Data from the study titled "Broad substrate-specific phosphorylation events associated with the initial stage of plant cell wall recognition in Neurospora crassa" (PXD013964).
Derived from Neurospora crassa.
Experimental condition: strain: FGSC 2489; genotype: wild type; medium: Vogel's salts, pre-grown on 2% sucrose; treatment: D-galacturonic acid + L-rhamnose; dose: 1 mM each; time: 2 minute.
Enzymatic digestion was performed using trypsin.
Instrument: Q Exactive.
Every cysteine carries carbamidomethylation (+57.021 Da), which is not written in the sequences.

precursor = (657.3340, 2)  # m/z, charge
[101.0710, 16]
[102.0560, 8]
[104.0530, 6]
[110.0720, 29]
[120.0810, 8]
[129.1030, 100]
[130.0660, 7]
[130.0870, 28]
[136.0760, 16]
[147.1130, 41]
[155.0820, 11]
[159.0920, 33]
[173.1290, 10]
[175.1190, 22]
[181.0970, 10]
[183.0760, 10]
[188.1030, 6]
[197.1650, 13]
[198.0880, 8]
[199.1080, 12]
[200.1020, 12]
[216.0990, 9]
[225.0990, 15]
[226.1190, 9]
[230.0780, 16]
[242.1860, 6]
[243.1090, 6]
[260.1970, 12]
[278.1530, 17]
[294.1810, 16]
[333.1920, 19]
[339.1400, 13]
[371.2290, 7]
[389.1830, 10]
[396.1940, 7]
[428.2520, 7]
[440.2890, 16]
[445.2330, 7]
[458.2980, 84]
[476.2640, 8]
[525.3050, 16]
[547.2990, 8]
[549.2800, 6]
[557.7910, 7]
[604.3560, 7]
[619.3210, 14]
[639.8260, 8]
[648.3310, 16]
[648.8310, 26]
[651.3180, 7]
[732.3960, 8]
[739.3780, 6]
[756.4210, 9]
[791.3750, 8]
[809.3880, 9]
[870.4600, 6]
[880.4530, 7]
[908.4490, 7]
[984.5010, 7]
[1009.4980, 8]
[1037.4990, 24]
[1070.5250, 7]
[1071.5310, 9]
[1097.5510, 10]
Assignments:
  101.0710 a1
  102.0560 E immonium
  159.0920 W immonium
  175.1190 y1
  183.0760 b2-17
  200.1020 b2
  547.2990 y4
  549.2800 b5-18
  557.7910 y9(2+)
  648.3310 prec-18(2+)
  648.8310 prec-17(2+)
  1097.5510 y9-17
Sequence: QAPNRAEVWSR [0.60] / KGGYFRTGDQGK [0.10]
More than one sequence is compatible with the scan.
Neutral mass: 1312.653 Da